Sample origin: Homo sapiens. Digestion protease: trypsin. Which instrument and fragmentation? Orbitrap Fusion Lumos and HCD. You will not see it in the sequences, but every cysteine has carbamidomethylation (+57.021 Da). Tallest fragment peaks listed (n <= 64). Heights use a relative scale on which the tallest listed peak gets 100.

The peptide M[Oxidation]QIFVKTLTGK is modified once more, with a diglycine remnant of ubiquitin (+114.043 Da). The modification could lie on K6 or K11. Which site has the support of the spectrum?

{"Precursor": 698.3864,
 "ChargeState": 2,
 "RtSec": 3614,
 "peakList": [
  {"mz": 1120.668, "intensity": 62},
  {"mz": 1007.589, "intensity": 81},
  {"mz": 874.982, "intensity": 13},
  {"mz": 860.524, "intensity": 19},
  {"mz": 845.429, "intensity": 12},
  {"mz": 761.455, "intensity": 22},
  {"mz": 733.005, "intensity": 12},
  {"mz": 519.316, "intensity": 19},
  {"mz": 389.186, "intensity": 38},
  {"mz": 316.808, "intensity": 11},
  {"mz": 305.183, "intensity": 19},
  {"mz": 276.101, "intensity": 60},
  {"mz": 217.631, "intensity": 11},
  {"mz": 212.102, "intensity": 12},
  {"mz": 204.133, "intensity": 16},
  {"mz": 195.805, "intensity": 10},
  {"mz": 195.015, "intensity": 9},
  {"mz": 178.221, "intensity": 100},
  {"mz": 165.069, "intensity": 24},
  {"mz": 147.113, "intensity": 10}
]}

It sits on K6: M[Oxidation]QIFVK[GG]TLTGK. Placement on K6 fits y_2+ at 204.133, y_3+ at 305.183 and y_5+ at 519.316; placement on K11 does not.

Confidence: very strong
Identified fragments:
mz,ion
147.11,y_1+
204.13,y_2+
305.18,y_3+
519.32,y_5+
761.46,y_6+
860.52,y_7+
1007.59,y_8+
1120.67,y_9+
276.10,b_2+
389.19,b_3+
212.10,b_2-CH4SO+